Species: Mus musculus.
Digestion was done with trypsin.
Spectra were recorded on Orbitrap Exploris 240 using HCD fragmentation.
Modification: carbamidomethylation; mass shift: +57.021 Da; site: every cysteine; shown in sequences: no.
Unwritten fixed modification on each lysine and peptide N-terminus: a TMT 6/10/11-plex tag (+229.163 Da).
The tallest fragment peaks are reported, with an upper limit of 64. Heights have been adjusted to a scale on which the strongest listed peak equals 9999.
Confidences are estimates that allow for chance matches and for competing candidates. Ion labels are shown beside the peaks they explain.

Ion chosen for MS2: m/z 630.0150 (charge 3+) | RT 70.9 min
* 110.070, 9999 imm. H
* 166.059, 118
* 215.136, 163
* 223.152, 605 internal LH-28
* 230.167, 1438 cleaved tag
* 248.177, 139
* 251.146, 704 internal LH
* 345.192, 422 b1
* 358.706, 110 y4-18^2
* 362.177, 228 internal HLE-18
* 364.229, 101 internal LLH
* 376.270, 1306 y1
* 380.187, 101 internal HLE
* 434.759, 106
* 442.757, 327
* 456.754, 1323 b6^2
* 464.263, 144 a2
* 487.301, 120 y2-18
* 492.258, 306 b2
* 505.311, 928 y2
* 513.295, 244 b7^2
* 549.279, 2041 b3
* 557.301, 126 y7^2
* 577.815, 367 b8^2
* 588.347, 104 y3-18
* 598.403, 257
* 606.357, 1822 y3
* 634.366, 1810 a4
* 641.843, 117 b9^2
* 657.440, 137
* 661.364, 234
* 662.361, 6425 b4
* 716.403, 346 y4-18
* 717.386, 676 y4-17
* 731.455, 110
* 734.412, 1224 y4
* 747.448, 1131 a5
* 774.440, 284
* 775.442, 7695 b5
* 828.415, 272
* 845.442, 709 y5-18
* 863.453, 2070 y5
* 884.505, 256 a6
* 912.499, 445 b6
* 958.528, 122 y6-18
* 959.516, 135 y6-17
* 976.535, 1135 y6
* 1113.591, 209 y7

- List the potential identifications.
  DFGLLHLEQTEK
Assignment confidence: 99%

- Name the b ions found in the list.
  b1, b2, b3, b4, b5, b6, b7, b8 and b9.

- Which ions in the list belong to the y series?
  y1, y2, y3, y4, y5, y6 and y7.

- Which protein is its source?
  E3 ubiquitin-protein ligase DZIP3 (Dzip3, Q7TPV2), residues 874 to 885.

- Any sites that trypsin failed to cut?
  Missed cleavages: none.